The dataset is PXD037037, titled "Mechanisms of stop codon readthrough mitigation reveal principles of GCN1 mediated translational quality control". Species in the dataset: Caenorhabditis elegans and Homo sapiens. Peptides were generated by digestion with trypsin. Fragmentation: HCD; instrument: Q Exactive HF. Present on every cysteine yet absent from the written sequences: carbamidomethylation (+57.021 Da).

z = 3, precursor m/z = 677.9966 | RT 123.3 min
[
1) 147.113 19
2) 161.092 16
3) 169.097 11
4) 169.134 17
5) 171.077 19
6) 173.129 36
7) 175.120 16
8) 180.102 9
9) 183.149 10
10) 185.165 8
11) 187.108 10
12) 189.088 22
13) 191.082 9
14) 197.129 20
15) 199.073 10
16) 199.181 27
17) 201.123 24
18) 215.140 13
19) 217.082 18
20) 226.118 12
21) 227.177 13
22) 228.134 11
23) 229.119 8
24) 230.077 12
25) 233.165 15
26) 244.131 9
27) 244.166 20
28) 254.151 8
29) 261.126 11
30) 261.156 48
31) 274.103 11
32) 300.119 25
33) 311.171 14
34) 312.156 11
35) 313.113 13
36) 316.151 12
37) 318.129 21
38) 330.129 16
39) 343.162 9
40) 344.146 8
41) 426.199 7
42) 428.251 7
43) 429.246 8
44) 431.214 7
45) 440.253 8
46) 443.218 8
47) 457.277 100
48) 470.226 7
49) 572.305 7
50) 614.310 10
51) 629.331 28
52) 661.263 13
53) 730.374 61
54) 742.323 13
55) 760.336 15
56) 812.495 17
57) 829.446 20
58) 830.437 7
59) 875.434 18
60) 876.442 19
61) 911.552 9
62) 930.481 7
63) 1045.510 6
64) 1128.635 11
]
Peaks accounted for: y1 (147.113) | y2 (261.156) | y4 (457.277) | y5 (572.305) | y6 (629.331) | y7 (730.374) | y8 (829.446) | y9 (930.481) | y10 (1045.510) | b2 (189.088) | b3 (318.129) | b4 (431.214) | b6 (661.263) | b7 (760.336) | y2-NH3 (244.131) | y4-NH3 (440.253) | b2-H2O (171.077) | b3-H2O (300.119) | b7-H2O (742.323) | a2 (161.092) | internal PV-CO (169.134) | internal TV-CO (173.129) | internal PV (197.129) | internal SE-H2O (199.073) | internal TV (201.123) | internal SE (217.082) | internal LN (228.134) | internal ID (229.119) | internal ND (230.077) | internal TGD (274.103) | internal PVN (311.171) | internal DPV (312.156) | internal DTV (316.151) | internal DDV (330.129) | internal LND (343.162) | internal IDD (344.146) | internal DPVN (426.199)
Peptide candidates:
  TSEIDDVLNDTVTGDPVNK (near certain, 99%)
Mods: none | Elemental formula: C84H138N22O36 | Theoretical neutral mass: 2030.9644 Da | Explained intensity: 68% | Bond coverage: 14 of 18 | Protein: V-type proton ATPase 116 kDa subunit a 1 (unc-32, P30628) | Residues: 235-253 | Taxon: Caenorhabditis elegans | Neutral mass: 2030.968 Da | Residues the ladder does not order: T1-S2, L8-N9, P16-V17